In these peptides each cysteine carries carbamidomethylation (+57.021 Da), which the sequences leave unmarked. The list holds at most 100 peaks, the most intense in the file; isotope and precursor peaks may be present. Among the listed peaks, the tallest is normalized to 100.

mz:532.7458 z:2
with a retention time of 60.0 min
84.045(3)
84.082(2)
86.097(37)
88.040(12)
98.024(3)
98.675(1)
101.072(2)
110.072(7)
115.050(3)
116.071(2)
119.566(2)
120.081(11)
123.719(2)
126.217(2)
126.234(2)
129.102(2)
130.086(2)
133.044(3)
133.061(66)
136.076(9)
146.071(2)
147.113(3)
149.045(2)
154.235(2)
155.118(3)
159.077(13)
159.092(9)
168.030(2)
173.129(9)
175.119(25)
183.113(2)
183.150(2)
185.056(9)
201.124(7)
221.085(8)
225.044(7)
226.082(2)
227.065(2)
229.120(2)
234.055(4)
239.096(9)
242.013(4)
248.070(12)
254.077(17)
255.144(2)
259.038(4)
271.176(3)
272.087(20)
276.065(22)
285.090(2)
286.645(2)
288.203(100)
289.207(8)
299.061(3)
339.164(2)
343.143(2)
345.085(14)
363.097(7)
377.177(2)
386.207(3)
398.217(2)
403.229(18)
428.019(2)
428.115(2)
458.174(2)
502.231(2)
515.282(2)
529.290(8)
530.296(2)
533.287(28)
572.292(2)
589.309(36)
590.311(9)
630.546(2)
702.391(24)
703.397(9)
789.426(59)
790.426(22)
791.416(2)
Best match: DCSLWDLR
Estimated probability: 99%
Mods: only the fixed ones
Chemical formula: C45H69N13O15S
Calculated mass: 1063.4757 Da
Mass error: +1.3 ppm
Share of listed intensity explained: 60%
Order not shown by the fragments: D1-C2
Fragment ions:
immonium L/I 86.10
a1 88.04
immonium C(cam) 133.04
immonium W 159.09
internal-SL-CO 173.13
y1 175.12
internal-SL-H2O 183.11
internal-SL 201.12
internal-DL 229.12
a2 248.07
y2-NH3 271.18
b2 276.07
y4-NH3++ 286.65
y2 288.20
y2 isotope 289.21
b3-H2O 345.09
b3 363.10
y3-NH3 386.21
y3 403.23
b4-H2O 458.17
internal-SLWD 502.23
y4 589.31
y4 isotope 590.31
y5 702.39
y5 isotope 703.40
y6 789.43
y6 isotope 790.43

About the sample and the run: The sample comes from Drosophila melanogaster. Recorded for this sample: material: flight muscle. Digestion enzyme: trypsin. Note that the data were acquired on Q Exactive HF with HCD fragmentation.